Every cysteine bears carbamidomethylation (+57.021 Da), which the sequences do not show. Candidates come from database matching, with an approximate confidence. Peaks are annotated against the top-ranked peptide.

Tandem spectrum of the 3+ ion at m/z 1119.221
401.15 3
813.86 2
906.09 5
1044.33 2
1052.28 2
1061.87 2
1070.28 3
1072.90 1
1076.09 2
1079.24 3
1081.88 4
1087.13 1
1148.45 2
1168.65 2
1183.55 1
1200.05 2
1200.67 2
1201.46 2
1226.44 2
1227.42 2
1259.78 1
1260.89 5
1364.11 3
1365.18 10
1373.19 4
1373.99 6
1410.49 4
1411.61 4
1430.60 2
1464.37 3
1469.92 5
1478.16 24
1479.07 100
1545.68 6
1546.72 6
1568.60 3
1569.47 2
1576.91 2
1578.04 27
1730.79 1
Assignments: {"b26++": 1478.16, "b13": 1545.68, "b13 isotope": 1546.72, "y17++": 906.09, "b24++": 1373.19, "y4": 401.15, "b24-H2O++": 1364.11, "y11": 1200.67, "b10": 1168.65}
Candidates, best first: {"DIPFSRPILEFDDPSPETVHPEPEPIPTPS": 0.90}
Modifications: none
Formula: C153H227N35O50
Calculated monoisotopic mass: 3354.6296 Da
Share of listed intensity explained: 21%
Cleavages seen: 5 of 29
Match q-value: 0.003
Protein: Translation initiation factor eIF2B subunit alpha (gcn3, Q9USP0)
Measured neutral mass: 3354.641 Da

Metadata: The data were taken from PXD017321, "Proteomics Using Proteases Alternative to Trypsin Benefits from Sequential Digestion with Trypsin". Source species: Schizosaccharomyces pombe OY26. The sample: strain: oy26; material: whole cell lysate; extract: in-gel digest with AspN. The peptides result from digestion with Asp-N. Precursors were fragmented using CID; instrument: LTQ Orbitrap Elite. The fragment scans are low resolution (about ±0.5 m/z).